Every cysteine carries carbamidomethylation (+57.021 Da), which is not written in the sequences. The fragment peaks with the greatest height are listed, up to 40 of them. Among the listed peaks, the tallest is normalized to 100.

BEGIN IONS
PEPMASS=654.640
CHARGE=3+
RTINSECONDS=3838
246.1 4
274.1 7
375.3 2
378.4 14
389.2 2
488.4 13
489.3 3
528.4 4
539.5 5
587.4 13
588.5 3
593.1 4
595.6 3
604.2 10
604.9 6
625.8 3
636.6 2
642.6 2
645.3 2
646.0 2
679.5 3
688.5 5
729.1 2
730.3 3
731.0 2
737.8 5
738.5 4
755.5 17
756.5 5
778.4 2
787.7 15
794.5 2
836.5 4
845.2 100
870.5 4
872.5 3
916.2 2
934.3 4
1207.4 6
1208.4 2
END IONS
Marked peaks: y15 2+ = 845.2, y7 = 755.5, y14 2+ = 787.7, y7 2+ = 378.4, y5 = 587.4, y4 = 488.4, b10 2+ = 604.2, b2 = 274.1, b10 = 1207.4, b12 2+ = 688.5, y7 isotope = 756.5, b13 2+ = 737.8, y11 2+ = 593.1, a2 = 246.1, y10 2+ = 528.4, y8 = 870.5, y13 2+ = 730.3, y5 isotope = 588.5, b15 2+ = 872.5, y4 isotope = 489.3, b5-H2O = 645.3, b10 isotope = 1208.4, b6 = 778.4, y3 = 375.3, b3 = 389.2
Peptide: SWDNCDEGKDPAVIRSL
Posterior probability: 99%
Close rivals: none
Monoisotopic mass: 1960.8949 Da
Intensity explained: 85%
Bond coverage: 11 of 16

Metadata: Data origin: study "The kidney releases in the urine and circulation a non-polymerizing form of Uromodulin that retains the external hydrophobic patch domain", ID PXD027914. The sample was prepared from Homo sapiens. Conditions of this sample: method: Orbitrap Fusion Lumos, chymotrypsin digest, CID. Digestion was done with chymotrypsin. Fragmentation mode: CID. Low-resolution MS/MS; allow 0.5 m/z on fragment masses.